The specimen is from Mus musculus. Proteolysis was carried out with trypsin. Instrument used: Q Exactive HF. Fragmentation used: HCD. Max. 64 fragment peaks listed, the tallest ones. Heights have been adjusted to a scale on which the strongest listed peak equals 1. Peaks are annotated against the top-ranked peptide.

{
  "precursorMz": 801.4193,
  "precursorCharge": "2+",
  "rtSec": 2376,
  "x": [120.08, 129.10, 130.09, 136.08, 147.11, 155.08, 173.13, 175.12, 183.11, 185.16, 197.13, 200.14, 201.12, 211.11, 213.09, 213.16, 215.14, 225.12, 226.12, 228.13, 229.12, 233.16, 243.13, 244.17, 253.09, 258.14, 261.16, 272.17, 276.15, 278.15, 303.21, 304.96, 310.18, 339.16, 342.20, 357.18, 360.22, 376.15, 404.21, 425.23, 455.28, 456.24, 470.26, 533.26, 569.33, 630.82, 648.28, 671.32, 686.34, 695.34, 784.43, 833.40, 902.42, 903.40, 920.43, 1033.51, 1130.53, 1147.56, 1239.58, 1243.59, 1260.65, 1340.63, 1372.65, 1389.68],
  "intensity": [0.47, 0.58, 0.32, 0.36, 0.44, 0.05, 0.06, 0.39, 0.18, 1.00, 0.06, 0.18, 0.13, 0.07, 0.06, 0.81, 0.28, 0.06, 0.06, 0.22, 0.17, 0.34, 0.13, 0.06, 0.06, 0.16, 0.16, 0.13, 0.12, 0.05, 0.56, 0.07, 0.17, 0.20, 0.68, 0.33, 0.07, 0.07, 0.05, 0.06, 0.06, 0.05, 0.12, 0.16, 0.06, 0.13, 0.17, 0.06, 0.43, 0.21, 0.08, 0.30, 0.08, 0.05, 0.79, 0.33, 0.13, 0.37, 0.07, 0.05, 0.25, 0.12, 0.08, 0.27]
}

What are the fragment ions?
y1 (147.11) | y2 (276.15) | y3 (404.21) | y4 (533.26) | y5 (648.28) | y7 (833.40) | y8 (920.43) | y9 (1033.51) | y10 (1147.56) | y11 (1260.65) | y11++ (630.82) | y12 (1389.68) | y12++ (695.34) | b2 (213.16) | b3 (342.20) | b4 (455.28) | b5 (569.33) | y1-H2O (129.10) | y1-NH3 (130.09) | y2-H2O (258.14) | y8-H2O (902.42) | y8-NH3 (903.40) | y10-NH3 (1130.53) | y11-NH3 (1243.59) | y12-NH3 (1372.65) | y12-H2O++ (686.34) | a2 (185.16) | int. LS-CO (173.13) | int. LS-H2O (183.11) | int. LN-CO (200.14) | int. LS (201.12) | int. VE-H2O (211.11) | int. EL-CO (215.14) | int. EL-H2O (225.12) | int. LN (228.13) | int. VE (229.12) | int. EL (243.13) | int. ELN-H2O (339.16) | int. ELN (357.18) | int. VELN (456.24) | int. ELNL (470.26)

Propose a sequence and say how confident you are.
LVELNLSGKDEQEK
Confidence in the match: almost certain, 99%

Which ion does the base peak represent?
The annotation at m/z 185.16 is a2, which stands for the first 2 residues (LV), charge 1+, minus CO.

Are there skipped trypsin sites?
1 in total, after K9.

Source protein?
Predicted gene 10220 (Gm10220, K7N660), residues 186 to 199; the same sequence is also encoded elsewhere (other genes: 10).

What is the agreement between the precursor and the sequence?
By calculation the m/z is 801.4227, which means an error of -4.2 ppm.